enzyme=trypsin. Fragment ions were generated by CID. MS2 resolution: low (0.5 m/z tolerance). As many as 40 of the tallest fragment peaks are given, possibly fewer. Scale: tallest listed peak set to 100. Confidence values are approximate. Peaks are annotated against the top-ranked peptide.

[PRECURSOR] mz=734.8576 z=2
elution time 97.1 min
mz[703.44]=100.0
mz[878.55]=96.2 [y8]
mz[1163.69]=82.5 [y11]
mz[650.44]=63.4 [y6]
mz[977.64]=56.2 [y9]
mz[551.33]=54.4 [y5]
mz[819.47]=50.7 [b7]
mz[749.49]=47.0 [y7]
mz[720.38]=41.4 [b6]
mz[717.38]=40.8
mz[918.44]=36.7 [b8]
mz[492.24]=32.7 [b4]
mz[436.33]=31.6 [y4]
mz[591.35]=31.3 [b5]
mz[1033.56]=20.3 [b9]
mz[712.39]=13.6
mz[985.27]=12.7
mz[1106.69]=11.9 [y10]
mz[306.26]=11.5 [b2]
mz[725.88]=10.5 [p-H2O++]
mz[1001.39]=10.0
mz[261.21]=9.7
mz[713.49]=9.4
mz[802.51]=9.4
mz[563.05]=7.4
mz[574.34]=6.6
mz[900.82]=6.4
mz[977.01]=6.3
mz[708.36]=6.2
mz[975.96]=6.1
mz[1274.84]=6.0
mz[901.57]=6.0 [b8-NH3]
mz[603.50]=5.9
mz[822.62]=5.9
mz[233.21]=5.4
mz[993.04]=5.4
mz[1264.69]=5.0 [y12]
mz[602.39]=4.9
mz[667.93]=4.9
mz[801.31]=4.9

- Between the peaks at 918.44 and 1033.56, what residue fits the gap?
  Observed difference: 115.12. Matching residue: aspartate (D). Residue mass: 115.03.

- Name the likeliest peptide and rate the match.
  1. [Carbamidomethyl]-FTGEVEVVDGGFR [85%]

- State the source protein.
  Glyceraldehyde-3-phosphate dehydrogenase (gapA, P0A038), residues 54 to 66; it is shared, with other genes numbering 10.